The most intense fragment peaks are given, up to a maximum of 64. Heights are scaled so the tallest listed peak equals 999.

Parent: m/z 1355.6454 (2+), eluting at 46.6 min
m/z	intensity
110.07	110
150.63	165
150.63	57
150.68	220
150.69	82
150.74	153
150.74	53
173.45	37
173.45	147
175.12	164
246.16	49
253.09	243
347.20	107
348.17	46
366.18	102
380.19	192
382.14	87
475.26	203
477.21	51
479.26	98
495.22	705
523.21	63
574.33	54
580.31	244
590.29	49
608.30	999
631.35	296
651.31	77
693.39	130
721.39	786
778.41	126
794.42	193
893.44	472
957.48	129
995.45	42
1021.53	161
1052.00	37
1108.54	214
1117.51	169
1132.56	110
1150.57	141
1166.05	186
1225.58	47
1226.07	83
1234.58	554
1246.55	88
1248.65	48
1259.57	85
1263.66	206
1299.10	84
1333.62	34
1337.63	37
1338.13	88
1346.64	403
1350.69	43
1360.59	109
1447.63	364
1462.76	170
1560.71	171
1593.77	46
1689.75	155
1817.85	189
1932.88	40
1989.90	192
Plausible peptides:
1) IEHDLIGDKEISNEC(+57.02)YYGVQTAR	high, 99%
PTMs: carbamidomethylation on C15; Elemental formula: C116H180N32O41S; Mass error: +2.1 ppm
Explained peaks:
imm H 110.07
y1 175.12
y2 246.16
HD internal 253.09
y3 347.20
HDL internal 366.18
b3 380.19
EHD internal 382.14
y4 475.26
b4-H2O 477.21
HDLI internal 479.26
b4 495.22
y5 574.33
a5 580.31
b5-H2O 590.29
b5 608.30
y6 631.35
a6 693.39
b6 721.39
b7 778.41
y7 794.42
b8 893.44
y8 957.48
y17^2 995.45
b9 1021.53
y18^2 1052.00
y19^2 1108.54
y9 1117.51
b10-H2O 1132.56
b10 1150.57
y20^2 1166.05
y21-H2O^2 1225.58
y21-NH3^2 1226.07
y21^2 1234.58
y10 1246.55
b22-H2O^2 1259.57
b11 1263.66
y22^2 1299.10
prec-H2O^2 1346.64
b12 1350.69
y11 1360.59
y12 1447.63
y13 1560.71
b14 1593.77
y14 1689.75
y15 1817.85
y16 1932.88
y17 1989.90

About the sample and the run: The study covers Sulfurospirillum multivorans and Sulfurospirillum cavolei NBRC 109482. Recorded for this sample: material: cells; extract: crude extract, short SDS gel cleanup. Peptides were generated by digestion with trypsin. MS instrument: Orbitrap Fusion | fragmentation: HCD.